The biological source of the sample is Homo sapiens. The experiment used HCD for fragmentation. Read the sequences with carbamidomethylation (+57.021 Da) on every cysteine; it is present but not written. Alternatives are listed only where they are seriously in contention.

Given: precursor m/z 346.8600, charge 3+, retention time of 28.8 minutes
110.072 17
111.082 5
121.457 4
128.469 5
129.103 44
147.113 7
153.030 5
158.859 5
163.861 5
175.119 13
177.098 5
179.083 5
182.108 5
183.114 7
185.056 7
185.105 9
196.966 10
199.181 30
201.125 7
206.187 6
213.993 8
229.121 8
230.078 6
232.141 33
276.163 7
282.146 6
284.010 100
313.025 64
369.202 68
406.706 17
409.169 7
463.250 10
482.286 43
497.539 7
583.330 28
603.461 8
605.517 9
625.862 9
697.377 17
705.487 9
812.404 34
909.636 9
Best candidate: ILDNTIHGR
Match probability: 0.90
Competing matches: none
Formula: C44H75N15O14
Precursor error: -3.5 ppm
Measured neutral mass: 1037.558 Da
Order taken from the database: none
Assigned peaks: 175.119 y(1); 232.141 y(2); 369.202 y(3); 185.105 y(3)++; 482.286 y(4); 583.330 y(5); 697.377 y(6); 812.404 y(7); 406.706 y(7)++; 463.250 y(8)++; 199.181 a(2); 201.125 int LD-CO; 229.121 int LD; 230.078 int DN; 110.072 imm. H